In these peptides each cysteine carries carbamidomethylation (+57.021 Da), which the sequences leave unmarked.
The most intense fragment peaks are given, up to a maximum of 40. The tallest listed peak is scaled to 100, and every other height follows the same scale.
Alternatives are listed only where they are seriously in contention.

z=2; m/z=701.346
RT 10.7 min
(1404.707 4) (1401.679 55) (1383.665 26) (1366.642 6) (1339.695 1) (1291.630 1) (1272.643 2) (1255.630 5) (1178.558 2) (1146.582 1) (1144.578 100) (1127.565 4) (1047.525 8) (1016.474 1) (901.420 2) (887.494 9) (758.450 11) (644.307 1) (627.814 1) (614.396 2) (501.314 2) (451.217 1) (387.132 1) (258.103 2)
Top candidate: EQPCEGSLTRPK
Confidence in the match: 99%
Cleavages seen: 7 of 11
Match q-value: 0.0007
Protein's organism: Mus musculus
Precursor neutral mass: 1400.677 Da
Specificity: one end was not made by the enzyme
Peak assignments: 501.314 [y4]; 614.396 [y5]; 758.450 [y7]; 887.494 [y8]; 1047.525 [y9]; 1144.578 [y10]; 1272.643 [y11]; 627.814 [y11-H2O²⁺]; 1401.679 [prec]; 387.132 [internal PCE]

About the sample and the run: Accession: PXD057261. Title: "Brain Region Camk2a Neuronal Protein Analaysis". Origin (species): Mus musculus. Experimental condition: extract: BONCAT-labelled protein enrichment (DBCO beads). For digestion, trypsin was used. The data come from timsTOF Pro.